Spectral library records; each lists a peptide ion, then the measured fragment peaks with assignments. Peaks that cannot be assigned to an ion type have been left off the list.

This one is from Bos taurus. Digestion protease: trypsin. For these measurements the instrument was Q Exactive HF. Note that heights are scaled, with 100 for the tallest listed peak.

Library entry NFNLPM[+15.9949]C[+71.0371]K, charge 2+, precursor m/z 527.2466
84.081 9 Imm-K-NH3,
86.097 33 Imm-L/I,
87.056 19 a(1),
120.081 43 Imm-F,
129.102 15 y(1)-H2O,
147.112 9 y(1),
200.140 10 internal NL-CO,
228.133 7 internal NL,
234.123 92 a(2),
245.093 14 b(2)-NH3,
262.118 59 b(2),
321.160 27 y(2),
359.133 12 b(3)-NH3,
376.159 28 b(3),
419.142 8 internal PM[+15.9949]C[+71.0371],
468.195 10 y(3),
471.228 7 b(4)-H2O,
489.243 4 b(4),
501.249 36 y(4)-CH4SO,
547.235 5 y(4)-H2O,
565.246 100 y(4),
614.331 7 y(5)-CH4SO,
678.334 18 y(5),
728.372 15 y(6)-CH4SO,
775.333 7 y(6)-NH3,
792.374 23 y(6)
Reliability: firm, 99%